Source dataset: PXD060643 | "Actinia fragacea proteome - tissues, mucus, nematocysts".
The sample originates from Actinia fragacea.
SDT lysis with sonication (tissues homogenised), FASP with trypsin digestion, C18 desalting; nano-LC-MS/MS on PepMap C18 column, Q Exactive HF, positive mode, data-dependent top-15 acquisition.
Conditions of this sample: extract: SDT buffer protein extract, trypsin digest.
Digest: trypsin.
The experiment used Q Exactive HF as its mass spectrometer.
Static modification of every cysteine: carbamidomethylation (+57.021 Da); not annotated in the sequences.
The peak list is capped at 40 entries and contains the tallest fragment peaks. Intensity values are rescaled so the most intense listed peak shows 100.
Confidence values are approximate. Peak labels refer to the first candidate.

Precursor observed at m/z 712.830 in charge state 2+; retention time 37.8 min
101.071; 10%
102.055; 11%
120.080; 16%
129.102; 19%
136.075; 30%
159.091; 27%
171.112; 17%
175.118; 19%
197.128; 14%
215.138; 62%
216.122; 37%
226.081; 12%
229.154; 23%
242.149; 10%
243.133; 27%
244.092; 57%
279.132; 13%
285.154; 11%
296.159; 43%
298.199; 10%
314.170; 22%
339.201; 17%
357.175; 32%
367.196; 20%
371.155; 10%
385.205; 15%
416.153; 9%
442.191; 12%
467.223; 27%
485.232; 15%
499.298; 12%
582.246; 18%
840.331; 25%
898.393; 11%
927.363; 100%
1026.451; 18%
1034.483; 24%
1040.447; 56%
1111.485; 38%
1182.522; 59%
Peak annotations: 175.118 (y1 +R), 467.223 (y3 +YE), 582.246 (y4 +D), 840.331 (y6 +EE), 927.363 (y7 +S), 1040.447 (y8 +L), 1111.485 (y9 +A), 1182.522 (y10 +A), 243.133 (b2 +EI), 314.170 (b3 +A), 385.205 (b4 +A), 296.159 (b3-H2O), 367.196 (b4-H2O), 102.055 (a1), 215.138 (a2), 136.075 (Imm-Y)
Peptide: EIAALSEEDYER
Est. probability: 0.99
Modifications: none
Molecular formula: C60H93N15O25
Monoisotopic mass: 1423.6467 Da
Cleavages seen: 8 of 11
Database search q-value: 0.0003
Precursor neutral mass: 1423.645 Da
Order taken from the database: E1-I2, Y10-E11